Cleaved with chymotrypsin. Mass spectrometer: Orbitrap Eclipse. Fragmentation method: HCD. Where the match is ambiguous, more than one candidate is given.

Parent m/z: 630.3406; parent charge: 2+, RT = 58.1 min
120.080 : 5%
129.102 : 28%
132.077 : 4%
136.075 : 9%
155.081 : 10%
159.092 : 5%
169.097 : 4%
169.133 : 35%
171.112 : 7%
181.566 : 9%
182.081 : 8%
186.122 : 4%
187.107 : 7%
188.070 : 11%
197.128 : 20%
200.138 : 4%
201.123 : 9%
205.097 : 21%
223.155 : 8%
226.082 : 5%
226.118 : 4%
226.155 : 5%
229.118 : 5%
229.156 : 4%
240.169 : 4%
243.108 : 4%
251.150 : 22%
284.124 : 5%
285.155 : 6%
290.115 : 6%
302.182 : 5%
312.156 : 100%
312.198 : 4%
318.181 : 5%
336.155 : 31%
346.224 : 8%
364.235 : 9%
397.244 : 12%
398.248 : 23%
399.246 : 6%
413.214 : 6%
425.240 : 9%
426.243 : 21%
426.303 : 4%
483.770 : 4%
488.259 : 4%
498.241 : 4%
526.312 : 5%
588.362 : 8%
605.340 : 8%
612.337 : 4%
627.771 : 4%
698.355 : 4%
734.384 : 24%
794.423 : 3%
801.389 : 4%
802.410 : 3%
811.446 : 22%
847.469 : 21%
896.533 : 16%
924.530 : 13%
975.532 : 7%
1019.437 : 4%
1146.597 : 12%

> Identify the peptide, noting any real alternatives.
LGNQIERIPGY (99%)

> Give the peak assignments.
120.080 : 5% none
129.102 : 28% none
132.077 : 4% none
136.075 : 9% imm(Y)
155.081 : 10% none
159.092 : 5% none
169.097 : 4% none
169.133 : 35% none
171.112 : 7% b(2)
181.566 : 9% none
182.081 : 8% y(1)
186.122 : 4% none
187.107 : 7% none
188.070 : 11% none
197.128 : 20% none
200.138 : 4% none
201.123 : 9% none
205.097 : 21% none
223.155 : 8% none
226.082 : 5% none
226.118 : 4% none
226.155 : 5% none
229.118 : 5% none
229.156 : 4% none
240.169 : 4% none
243.108 : 4% none
251.150 : 22% none
284.124 : 5% none
285.155 : 6% b(3)
290.115 : 6% none
302.182 : 5% none
312.156 : 100% none
312.198 : 4% none
318.181 : 5% none
336.155 : 31% y(3)
346.224 : 8% none
364.235 : 9% none
397.244 : 12% none
398.248 : 23% none
399.246 : 6% none
413.214 : 6% b(4)
425.240 : 9% none
426.243 : 21% none
426.303 : 4% none
483.770 : 4% none
488.259 : 4% y(8)²⁺
498.241 : 4% none
526.312 : 5% none
588.362 : 8% none
605.340 : 8% y(5)
612.337 : 4% none
627.771 : 4% none
698.355 : 4% none
734.384 : 24% y(6)
794.423 : 3% b(7)-NH3
801.389 : 4% none
802.410 : 3% none
811.446 : 22% b(7)
847.469 : 21% y(7)
896.533 : 16% a(8)
924.530 : 13% b(8)
975.532 : 7% y(8)
1019.437 : 4% none
1146.597 : 12% y(10)

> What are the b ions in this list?
b2, b3, b4, b7 and b8.